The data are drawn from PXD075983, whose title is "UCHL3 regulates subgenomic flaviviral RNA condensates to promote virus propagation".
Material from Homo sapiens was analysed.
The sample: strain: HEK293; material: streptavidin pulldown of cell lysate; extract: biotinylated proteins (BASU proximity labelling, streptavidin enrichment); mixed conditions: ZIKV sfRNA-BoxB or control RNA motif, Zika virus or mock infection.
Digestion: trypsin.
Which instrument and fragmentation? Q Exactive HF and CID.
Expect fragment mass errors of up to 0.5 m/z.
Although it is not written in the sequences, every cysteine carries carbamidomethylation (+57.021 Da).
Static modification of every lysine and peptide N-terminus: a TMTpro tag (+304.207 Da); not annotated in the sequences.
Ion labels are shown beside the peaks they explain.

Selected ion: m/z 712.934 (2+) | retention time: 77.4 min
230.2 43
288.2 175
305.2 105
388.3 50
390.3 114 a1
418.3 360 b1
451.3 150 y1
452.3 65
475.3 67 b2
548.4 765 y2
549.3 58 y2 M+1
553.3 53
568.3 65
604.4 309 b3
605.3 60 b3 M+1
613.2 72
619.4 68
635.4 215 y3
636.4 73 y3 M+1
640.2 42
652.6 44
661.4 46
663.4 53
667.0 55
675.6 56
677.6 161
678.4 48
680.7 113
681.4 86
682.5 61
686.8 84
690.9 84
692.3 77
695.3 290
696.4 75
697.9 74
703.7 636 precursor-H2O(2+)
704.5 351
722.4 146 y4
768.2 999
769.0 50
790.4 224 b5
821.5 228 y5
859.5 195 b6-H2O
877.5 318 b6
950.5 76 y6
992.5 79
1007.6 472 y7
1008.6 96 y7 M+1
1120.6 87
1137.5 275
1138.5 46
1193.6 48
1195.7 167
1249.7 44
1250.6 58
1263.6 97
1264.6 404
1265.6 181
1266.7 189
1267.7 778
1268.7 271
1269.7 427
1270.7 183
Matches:
#1 IGEVSSPK - 99%
Modified residues: only the fixed ones
Intensity explained: 40%
Bond coverage: 7 of 7
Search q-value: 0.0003
Protein match: Replication factor C subunit 1 (RFC1, P35251)
Species: Homo sapiens